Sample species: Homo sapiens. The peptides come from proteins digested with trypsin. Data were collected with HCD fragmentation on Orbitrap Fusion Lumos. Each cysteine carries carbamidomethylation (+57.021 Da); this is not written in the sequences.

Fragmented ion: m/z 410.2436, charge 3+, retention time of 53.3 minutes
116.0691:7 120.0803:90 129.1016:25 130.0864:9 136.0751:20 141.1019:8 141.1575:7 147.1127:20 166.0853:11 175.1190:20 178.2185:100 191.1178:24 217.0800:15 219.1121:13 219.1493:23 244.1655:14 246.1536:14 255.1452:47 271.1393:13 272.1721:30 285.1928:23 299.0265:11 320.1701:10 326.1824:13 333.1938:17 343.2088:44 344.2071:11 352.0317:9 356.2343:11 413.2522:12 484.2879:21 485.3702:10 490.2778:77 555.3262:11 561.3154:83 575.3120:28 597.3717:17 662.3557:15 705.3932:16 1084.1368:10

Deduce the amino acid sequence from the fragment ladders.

The precursor m/z of 410.2436 at charge 3+ translates to a neutral mass of 1227.709 Da.

y ions, from the C-terminus, starting at water plus a proton (19.018):
y1 175.1190: +156.1012 = R
y2 272.1721: +97.0531 = P
y3 343.2088: +71.0367 = A
y4 490.2778: +147.0690 = F
y5 561.3154: +71.0376 = A
MH+ - last y ion: 667.40 = a gap that this step does not resolve

Reading the b ions from the N-terminus, with a proton (1.007) as the start:
b ion 484.2879: +483.2806 = a gap that this step does not resolve
b ion 597.3717: +113.0838 = L/I

Given the precursor mass, the b ion at 597.3717 and the y ion at 561.3154 break bonds that are 71.04 apart: A

These steps get as far as (483.2806 Da)LAAFAPR, leaving the gaps open. Mass does not tell L from I, so L stands for either.

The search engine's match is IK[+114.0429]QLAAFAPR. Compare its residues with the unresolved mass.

- IK[+114.0429]Q: calculated 483.281, observed 483.2806
Total: 1227.709 Da calculated, 1227.709 Da from the precursor.

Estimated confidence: 99%
What each peak is: 120.0803 -> F immonium, 175.1190 -> y1+, 191.1178 -> int AF-CO, 219.1121 -> int AF, 255.1452 -> y2-NH3+, 272.1721 -> y2+, 326.1824 -> y3-NH3+, 343.2088 -> y3+, 484.2879 -> b3+, 490.2778 -> y4+, 555.3262 -> int K[+114.0429]QLA, 561.3154 -> y5+, 597.3717 -> b4+